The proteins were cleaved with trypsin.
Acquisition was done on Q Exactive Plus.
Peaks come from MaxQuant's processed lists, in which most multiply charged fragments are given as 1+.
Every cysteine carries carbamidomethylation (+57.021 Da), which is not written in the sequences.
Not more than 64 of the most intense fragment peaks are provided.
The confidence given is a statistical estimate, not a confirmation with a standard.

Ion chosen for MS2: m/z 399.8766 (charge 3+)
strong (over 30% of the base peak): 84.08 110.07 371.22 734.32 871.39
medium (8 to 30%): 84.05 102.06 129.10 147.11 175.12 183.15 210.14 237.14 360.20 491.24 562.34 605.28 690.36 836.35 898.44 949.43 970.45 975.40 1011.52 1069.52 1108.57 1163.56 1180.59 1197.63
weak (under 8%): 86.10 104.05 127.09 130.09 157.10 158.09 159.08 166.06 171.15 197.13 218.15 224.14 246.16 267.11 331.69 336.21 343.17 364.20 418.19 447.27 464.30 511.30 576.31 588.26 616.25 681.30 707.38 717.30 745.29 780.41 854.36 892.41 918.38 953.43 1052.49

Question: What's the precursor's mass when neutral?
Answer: By the relation M = (m/z − 1.00728) × 3, M is 1196.608 Da.

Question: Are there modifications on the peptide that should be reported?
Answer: Negative.

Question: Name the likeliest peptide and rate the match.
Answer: KVVHENMNAR
Confidence in the match: 0.99

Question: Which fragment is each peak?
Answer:
84.05	imm(E-H2O)
84.08	imm(K-NH3)
102.06	imm(E)
104.05	imm(M)
110.07	imm(H)
158.09	y1-NH3
175.12	y1
224.14	b4-NH3²⁺
237.14	internal-VH
246.16	y2
267.11	internal-HE
336.21	internal-VVH
343.17	y3-NH3
360.20	y3
447.27	b4-NH3
464.30	b4
491.24	y4
576.31	b5-NH3
588.26	y5-NH3
605.28	y5
690.36	b6-NH3
707.38	b6
717.30	y6-NH3
734.32	y6
854.36	y7-NH3
871.39	y7
953.43	y8-NH3
970.45	y8
1052.49	y9-NH3
1069.52	y9

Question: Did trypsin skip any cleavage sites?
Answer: 1; cleavage was missed after K1.

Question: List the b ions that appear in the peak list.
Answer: b4 and b6.

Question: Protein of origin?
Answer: 3-hydroxy-5-phosphonooxypentane-2,4-dione thiolase (lsrF, A0A7H8UDP2), residues 271 to 280.